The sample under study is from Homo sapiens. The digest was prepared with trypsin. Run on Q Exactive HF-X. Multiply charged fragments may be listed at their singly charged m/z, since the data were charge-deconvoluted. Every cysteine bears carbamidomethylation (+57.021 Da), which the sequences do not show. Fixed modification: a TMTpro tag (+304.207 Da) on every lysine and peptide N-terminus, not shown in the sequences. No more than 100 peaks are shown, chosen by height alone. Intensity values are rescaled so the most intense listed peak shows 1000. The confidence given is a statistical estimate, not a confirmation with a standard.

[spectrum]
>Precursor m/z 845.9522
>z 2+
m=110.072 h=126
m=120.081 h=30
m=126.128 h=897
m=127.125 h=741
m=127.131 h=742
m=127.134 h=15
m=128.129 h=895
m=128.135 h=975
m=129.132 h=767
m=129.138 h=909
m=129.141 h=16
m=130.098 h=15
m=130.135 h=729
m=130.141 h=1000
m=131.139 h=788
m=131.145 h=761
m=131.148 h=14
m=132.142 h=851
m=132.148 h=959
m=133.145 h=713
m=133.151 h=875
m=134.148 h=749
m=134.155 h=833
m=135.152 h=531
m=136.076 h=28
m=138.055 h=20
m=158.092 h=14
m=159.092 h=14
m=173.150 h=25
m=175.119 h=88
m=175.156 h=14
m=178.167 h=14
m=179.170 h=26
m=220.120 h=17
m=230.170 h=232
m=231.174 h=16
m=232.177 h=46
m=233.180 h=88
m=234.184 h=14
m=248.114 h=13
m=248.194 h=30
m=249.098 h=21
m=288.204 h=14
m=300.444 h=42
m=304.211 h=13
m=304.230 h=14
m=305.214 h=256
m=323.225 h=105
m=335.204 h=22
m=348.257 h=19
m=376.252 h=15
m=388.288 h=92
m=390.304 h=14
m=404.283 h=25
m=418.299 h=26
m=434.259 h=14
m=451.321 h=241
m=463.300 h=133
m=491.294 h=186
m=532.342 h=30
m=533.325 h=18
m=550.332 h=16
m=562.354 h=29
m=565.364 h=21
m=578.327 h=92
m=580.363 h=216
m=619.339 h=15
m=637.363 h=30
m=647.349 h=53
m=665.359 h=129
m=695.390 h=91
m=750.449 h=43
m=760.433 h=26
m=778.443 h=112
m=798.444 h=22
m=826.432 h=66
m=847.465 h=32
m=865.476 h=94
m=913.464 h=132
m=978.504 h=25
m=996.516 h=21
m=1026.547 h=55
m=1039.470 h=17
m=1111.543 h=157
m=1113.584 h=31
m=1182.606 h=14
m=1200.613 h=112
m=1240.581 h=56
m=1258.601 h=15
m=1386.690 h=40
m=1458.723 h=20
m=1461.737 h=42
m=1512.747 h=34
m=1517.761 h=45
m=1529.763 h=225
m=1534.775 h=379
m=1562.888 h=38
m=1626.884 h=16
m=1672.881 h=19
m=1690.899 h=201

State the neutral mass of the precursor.
That works out to 1689.890 Da: (m/z − 1.00728) × 2.

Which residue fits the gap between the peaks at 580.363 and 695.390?
The gap is 115.027, which matches aspartate (D), residue mass 115.027.

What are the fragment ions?
- 451.321: y1
- 580.363: y2
- 695.390: y3
- 826.432: y4
- 913.464: y5
- 1026.547: y6
- 1113.584: y7
- 1200.613: y8
- 491.294: b1
- 578.327: b2
- 665.359: b3
- 778.443: b4
- 865.476: b5
- 996.516: b6
- 1111.543: b7
- 1240.581: b8
- 562.354: y2-H2O
- 1182.606: y8-H2O
- 647.349: b3-H2O
- 760.433: b4-H2O
- 978.504: b6-H2O
- 463.300: a1
- 550.332: a2
- 637.363: a3
- 750.449: a4
- 1690.899: p
- 159.092: immonium W
- 305.214: whole tag
- 126.128: tag reporter
- 127.125: tag reporter
- 127.131: tag reporter
- 127.134: tag reporter
- 128.129: tag reporter
- 128.135: tag reporter
- 129.132: tag reporter
- 129.138: tag reporter
- 129.141: tag reporter
- 130.135: tag reporter
- 130.141: tag reporter
- 131.139: tag reporter
- 131.145: tag reporter
- 131.148: tag reporter
- 132.142: tag reporter
- 132.148: tag reporter
- 133.145: tag reporter
- 133.151: tag reporter
- 134.148: tag reporter
- 134.155: tag reporter
- 135.152: tag reporter

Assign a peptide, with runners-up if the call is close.
WSSLSMDEK
Match confidence: confident
Alternatives: none found

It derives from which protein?
Cytochrome c oxidase subunit 4 isoform 1, mitochondrial (COX4I1, P13073), residues 70 to 78.